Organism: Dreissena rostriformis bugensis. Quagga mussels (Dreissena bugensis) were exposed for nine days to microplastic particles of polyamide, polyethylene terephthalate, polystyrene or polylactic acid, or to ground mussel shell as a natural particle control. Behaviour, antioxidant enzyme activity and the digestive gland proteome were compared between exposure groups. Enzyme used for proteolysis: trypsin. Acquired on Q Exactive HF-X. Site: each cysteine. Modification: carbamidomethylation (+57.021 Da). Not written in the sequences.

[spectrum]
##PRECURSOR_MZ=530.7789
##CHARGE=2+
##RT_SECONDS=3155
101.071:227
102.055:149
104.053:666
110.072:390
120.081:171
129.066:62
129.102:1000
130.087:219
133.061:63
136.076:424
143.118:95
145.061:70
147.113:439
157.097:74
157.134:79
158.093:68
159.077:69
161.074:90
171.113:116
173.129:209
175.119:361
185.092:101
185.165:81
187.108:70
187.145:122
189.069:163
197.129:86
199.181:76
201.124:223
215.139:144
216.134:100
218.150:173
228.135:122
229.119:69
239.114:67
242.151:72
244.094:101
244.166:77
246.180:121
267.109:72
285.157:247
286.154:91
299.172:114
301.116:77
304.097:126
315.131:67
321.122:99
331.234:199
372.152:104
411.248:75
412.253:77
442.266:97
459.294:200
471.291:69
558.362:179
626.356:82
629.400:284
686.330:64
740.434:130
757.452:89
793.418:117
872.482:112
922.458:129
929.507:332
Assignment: MGDQAVQLAK, 99%
Mods: none
Molecular formula: C44H77N13O15S
Error: +4.7 ppm
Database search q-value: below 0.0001
From protein: Propionyl-CoA carboxylase alpha chain, mitochondrial (DPMN_138067, A0A9D4JEA1)
Location: 287-296
Measured neutral mass: 1059.543 Da
Annotated peaks: 101.07 immonium Q, 104.05 immonium M, 129.10 y1-H2O, 130.09 y1-NH3, 147.11 y1, 161.07 a2, 189.07 b2, 201.12 y2-NH3, 218.15 y2, 299.17 internal-QAV, 301.12 internal-GDQ, 304.10 b3, 315.13 internal-DQA, 331.23 y3, 372.15 internal-GDQA, 412.25 internal-AVQL, 442.27 y4-NH3, 459.29 y4, 558.36 y5, 629.40 y6, 740.43 y7-NH3, 757.45 y7, 872.48 y8, 929.51 y9